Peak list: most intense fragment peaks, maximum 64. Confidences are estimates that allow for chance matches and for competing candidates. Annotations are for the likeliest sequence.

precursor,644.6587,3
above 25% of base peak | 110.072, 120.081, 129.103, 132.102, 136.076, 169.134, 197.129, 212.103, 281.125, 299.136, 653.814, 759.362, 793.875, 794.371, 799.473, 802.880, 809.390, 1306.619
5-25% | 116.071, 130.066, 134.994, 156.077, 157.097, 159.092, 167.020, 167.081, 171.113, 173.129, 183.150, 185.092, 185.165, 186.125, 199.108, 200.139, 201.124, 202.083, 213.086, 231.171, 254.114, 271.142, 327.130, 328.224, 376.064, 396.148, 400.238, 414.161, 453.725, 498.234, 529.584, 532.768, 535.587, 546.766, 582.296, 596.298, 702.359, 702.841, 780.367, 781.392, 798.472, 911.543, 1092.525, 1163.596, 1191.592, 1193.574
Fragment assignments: 132.10 [y1]; 231.17 [y2]; 328.22 [y3]; 171.11 [b2]; 809.39 [b7]; 453.73 [b8 2+]; 1092.53 [b9]; 546.77 [b9 2+]; 1191.59 [b10]; 596.30 [b10 2+]; 1306.62 [b11]; 653.81 [b11 2+]; 759.36 [b13 2+]; 802.88 [b14 2+]; 793.88 [b14-H2O 2+]; 794.37 [b14-NH3 2+]; 781.39 [a7]; 1163.60 [a10]; 157.10 [SP-CO internal]; 167.08 [SP-H2O internal]; 169.13 [PV-CO internal]; 185.09 [SP internal]; 197.13 [PV internal]; 202.08 [NS internal]; 212.10 [PN internal]; 213.09 [DP internal]; 281.13 [PNS-H2O internal]; 299.14 [PNS internal]; 327.13 [DPN internal]; 414.16 [DPNS internal]; 498.23 [PWVD internal]; 110.07 [imm H]; 159.09 [imm W]
Possible identities:
* LGSHREEPWVDPNSPVL | 0.99
Theoretical neutral mass: 1930.9537 Da; Error: +0.3 ppm; Share of listed intensity explained: 61%; Bond coverage: 10 of 16; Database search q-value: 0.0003; Measured neutral mass: 1930.954 Da

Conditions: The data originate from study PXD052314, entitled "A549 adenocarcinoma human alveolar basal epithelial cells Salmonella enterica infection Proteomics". The study's record names Escherichia coli and Homo sapiens. No protease was used to prepare these peptides. Instrument: Orbitrap Exploris 480, HCD.